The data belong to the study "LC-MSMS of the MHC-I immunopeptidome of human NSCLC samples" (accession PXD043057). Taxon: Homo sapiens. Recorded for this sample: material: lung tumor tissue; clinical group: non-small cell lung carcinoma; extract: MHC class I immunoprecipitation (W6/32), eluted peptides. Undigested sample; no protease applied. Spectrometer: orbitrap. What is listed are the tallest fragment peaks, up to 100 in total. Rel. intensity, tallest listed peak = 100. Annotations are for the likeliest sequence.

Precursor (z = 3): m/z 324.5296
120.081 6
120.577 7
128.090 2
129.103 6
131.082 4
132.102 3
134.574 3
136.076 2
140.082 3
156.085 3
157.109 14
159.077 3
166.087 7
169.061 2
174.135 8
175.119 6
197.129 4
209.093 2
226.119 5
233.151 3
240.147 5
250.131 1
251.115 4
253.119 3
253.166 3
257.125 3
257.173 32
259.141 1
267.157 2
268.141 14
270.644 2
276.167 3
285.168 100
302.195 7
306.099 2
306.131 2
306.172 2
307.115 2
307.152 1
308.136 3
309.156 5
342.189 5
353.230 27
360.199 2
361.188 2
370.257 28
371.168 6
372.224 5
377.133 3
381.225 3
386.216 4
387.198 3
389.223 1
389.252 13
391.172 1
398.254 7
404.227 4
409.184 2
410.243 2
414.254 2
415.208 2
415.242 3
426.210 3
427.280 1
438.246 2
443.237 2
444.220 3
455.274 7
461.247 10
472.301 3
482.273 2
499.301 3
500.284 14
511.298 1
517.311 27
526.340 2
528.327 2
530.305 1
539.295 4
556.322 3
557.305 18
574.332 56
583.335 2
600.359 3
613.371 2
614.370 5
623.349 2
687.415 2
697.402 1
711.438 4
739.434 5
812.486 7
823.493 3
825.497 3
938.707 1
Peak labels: 285.168 b2; 574.332 y5; 257.173 a2; 370.257 a3; 517.311 y4; 557.305 y5-NH3; 500.284 y4-NH3; 268.141 b2-NH3; 389.252 y3; 455.274 b4; 398.254 b3; 342.189 int GQR; 739.434 b6; 372.224 y3-NH3; 711.438 a6; 386.216 int QRT; 381.225 b3-NH3; 499.301 y4-H2O; 556.322 y5-H2O; 134.574 b2-NH3++; 132.102 y1; 233.151 y2; 267.157 b2-H2O; 443.237 int GQRT; 583.335 b5; 438.246 b4-NH3; 687.415 y6; 427.280 a4
Putative peptide: RQIGQRTI
Conf.: confident, 99%
Calculated monoisotopic mass: 970.5672 Da | Precursor error: -0.2 ppm | Matched intensity: 59% | Bonds covered: 6 of 7 | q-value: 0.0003 | From protein: Cytochrome c oxidase subunit 7A2, mitochondrial (COX7A2, P14406) | Species: Homo sapiens | Residues whose order the peaks leave open: R1-Q2